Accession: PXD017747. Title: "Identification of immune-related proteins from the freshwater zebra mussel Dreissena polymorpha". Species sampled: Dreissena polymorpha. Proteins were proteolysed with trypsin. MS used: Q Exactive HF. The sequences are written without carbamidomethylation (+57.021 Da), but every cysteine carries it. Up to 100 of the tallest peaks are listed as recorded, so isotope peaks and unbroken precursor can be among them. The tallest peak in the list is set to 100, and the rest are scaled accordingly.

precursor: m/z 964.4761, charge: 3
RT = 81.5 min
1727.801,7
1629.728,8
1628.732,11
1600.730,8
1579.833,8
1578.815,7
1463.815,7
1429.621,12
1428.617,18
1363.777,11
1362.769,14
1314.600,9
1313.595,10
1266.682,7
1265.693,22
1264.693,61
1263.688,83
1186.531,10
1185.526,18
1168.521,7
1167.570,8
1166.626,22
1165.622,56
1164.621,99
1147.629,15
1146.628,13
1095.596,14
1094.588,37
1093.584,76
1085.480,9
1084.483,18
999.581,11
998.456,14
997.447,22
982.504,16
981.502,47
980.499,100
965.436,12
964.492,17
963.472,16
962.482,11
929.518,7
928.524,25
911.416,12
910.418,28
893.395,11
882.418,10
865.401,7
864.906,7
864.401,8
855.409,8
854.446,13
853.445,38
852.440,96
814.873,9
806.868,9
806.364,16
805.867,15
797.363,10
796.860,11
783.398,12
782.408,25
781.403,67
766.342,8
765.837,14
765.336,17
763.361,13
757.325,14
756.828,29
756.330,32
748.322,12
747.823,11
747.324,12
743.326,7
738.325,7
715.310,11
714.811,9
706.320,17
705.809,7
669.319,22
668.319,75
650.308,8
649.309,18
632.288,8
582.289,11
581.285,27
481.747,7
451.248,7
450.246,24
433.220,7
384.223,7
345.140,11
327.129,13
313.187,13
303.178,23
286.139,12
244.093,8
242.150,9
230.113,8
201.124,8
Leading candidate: QRNSYGGFSSTQDTVVALQALSMFGAR (high)
Modifications: none; Molecular formula: C124H195N37O41S; Calculated monoisotopic mass: 2890.4032 Da; Precursor error: +1.1 ppm; Species: Dreissena polymorpha
Peaks accounted for:
- 980.499: y(9)
- 1164.621: y(11)
- 852.440: y(8)
- 1263.688: y(12)
- 1093.584: y(10)
- 668.319: y(6)
- 781.403: y(7)
- 1264.693: y(12) iso1
- 1165.622: y(11) iso1
- 981.502: y(9) iso1
- 853.445: y(8) iso1
- 1094.588: y(10) iso1
- 756.330: b(14)-18^2+
- 756.828: b(14)-18^2+ iso1
- 910.418: b(8)
- 581.285: y(5)
- 782.408: y(7) iso1
- 450.246: y(4)
- 303.178: y(3)
- 669.319: y(6) iso1
- 997.447: b(9)
- 1265.693: y(12) iso2
- 1166.626: y(11) iso2
- 649.309: b(5)
- 1185.526: b(11)
- 1084.483: b(10)
- 1428.617: b(13)
- 765.336: b(14)^2+
- 706.320: b(6)
- 982.504: y(9) iso2
- 806.364: b(15)-18^2+ iso1
- 805.867: b(15)-18^2+
- 1147.629: y(11)-18 iso1
- 1362.769: y(13)
- 1095.596: y(10) iso2
- 998.456: b(9) iso1
- 757.325: b(14)-18^2+ iso2
- 765.837: b(14)^2+ iso1
- 1146.628: y(11)-18
- 313.187: internal ALQ
- 854.446: y(8) iso2
- 327.129: internal TQD-18
- 763.361: b(7)
- 911.416: b(8) iso1
- 1429.621: b(13) iso1
- 1628.732: b(15)
- 962.482: y(9)-18
- 893.395: b(8)-17
- 1363.777: y(13) iso1
- 345.140: internal TQD
- 715.310: b(13)^2+ iso1
- 582.289: y(5) iso1
- 882.418: a(8)
- 1186.531: b(11) iso1
- 1313.595: b(12)
- 1085.480: b(10) iso1
- 242.150: internal LQ
- 714.811: b(13)^2+
- 1314.600: b(12) iso1
- 806.868: b(15)-18^2+ iso2
- 814.873: b(15)^2+
- 244.093: internal QD
- 650.308: b(5) iso1
- 766.342: b(14)^2+ iso2
- 201.124: internal TV
- 632.288: b(5)-17
- 855.409: b(16)-18^2+
- 230.113: internal TQ
- 1600.730: a(15)
- 1629.728: b(15) iso1
- 864.401: b(16)^2+
- 1727.801: b(16)
- 481.747: y(9)-18^2+
- 1463.815: y(14)
- 865.401: b(16)^2+ iso2
- 705.809: b(13)-18^2+
- 433.220: y(4)-17
- 1168.521: b(11)-17
- 384.223: internal ALQA
- 1578.815: y(15)
- 451.248: y(4) iso1
- 864.906: b(16)^2+ iso1